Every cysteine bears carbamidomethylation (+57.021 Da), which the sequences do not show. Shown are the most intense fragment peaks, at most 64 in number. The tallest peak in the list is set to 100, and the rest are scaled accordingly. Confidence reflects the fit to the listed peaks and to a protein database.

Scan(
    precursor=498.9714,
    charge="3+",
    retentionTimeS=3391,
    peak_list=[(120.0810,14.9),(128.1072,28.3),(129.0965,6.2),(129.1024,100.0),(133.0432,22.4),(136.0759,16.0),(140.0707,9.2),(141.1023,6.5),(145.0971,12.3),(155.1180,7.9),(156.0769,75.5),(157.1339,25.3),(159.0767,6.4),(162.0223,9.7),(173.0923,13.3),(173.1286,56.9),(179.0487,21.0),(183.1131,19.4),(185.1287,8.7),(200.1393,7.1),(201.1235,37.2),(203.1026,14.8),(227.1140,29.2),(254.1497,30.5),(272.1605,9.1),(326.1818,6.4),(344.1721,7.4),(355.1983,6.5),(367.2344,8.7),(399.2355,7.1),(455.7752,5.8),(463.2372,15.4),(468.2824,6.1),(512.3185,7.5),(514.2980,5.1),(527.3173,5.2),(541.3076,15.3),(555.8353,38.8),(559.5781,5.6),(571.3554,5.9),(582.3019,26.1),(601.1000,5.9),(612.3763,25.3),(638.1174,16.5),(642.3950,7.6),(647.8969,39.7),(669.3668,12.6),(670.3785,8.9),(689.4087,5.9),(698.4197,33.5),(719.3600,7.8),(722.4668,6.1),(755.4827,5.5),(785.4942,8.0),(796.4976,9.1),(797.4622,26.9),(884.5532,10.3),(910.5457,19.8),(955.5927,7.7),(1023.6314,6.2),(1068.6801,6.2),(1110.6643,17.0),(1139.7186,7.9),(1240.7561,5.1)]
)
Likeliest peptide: VTAISLIKQSKVAH
Chance of being right: 0.99
Elemental formula: C67H119N19O19
Precursor error: -0.4 ppm
Bonds covered: 12 of 13
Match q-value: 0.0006
Protein: Cleavage and polyadenylation specificity factor subunit 6 (LOC113500207, A0A7E5W943)
Residues: 559-572
Protein's organism: Trichoplusia ni
Termini: one end was not made by the enzyme
Order not fixed by the main ion series: S10-K11
Peak assignments:
ion	m/z
int. TA-CO	145.0971
y(1)	156.0769
int. AI-CO	157.1339
int. TA	173.0923
a(2)	173.1286
b(2)-H2O	183.1131
int. AI	185.1287
b(2)	201.1235
y(2)	227.1140
b(3)-H2O	254.1497
b(3)	272.1605
y(3)	326.1818
b(4)-H2O	367.2344
y(7)++	399.2355
y(8)++	455.7752
y(9)++	512.3185
y(5)	541.3076
y(10)++	555.8353
y(11)++	612.3763
y(12)++	647.8969
y(6)	669.3668
y(13)-H2O++	689.4087
y(13)++	698.4197
y(7)	797.4622
y(8)	910.5457
y(9)	1023.6314
y(10)	1110.6643

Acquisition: Source organism: Trichoplusia ni. Cleaved with Asp-N. Instrument = Orbitrap Exploris 480; fragmentation = HCD.